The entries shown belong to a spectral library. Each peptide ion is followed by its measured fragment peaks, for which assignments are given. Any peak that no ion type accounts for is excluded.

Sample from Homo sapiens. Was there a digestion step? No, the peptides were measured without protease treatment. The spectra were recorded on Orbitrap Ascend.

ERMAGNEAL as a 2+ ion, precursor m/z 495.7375
132.10 10 y1
201.09 3 EA internal
203.14 12 y2
226.08 1 NE-H2O internal
244.09 1 NE internal
269.12 2 b2-NH3
286.15 1 b2
301.11 1 GNE internal
330.15 2 b6²⁺
417.19 1 b3
421.68 2 b8-NH3²⁺
430.19 2 b8²⁺
460.23 2 a4
470.22 3 b4-H2O
488.23 5 b4
527.24 2 b5-H2O
545.25 5 b5
631.30 2 a6
641.28 5 b6-H2O
642.27 3 b6-NH3
659.29 23 b6
760.34 16 a7
770.32 15 b7-H2O
788.34 100 b7
831.38 8 a8
841.36 3 b8-H2O
842.35 5 b8-NH3
859.37 48 b8
P(correct): 99%

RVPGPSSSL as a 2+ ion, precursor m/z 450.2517
132.10 27 y1
147.08 5 SS-CO internal
157.06 4 SS-H2O internal
157.10 10 PS-CO internal
175.07 5 SS internal
185.09 4 PS internal
201.12 7 y2-H2O
219.13 45 y2
228.18 42 a2
239.15 6 b2-NH3
256.18 69 b2
288.16 3 y3-H2O
288.67 5 b6-H2O²⁺
339.17 6 PGPS internal
410.25 79 b4
490.25 10 y5
507.30 3 b5
547.27 3 y6
566.34 15 a6
576.33 15 b6-H2O
594.34 96 b6
626.32 4 y7-H2O
644.33 66 y7
653.38 37 a7
663.36 68 b7-H2O
681.37 90 b7
740.40 40 a8
750.39 54 b8-H2O
768.40 100 b8
P(correct): 99%

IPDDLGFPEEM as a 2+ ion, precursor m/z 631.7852
120.08 29 immonium F
150.06 56 y1
261.09 88 y2-H2O
279.10 10 y2
328.11 50 PDD internal
338.13 5 PEE-H2O internal
356.15 59 PEE internal
390.13 6 y3-H2O
413.20 10 a4
441.20 23 b4
487.19 10 y4-H2O
498.22 22 PDDLG internal
505.20 79 y4
526.29 13 a5
554.28 11 b5
611.30 26 b6
645.29 100 PDDLGF internal
730.38 66 a7
740.36 17 b7-H2O
758.37 91 b7
984.47 56 b9
1113.52 27 b10
P(correct): 99%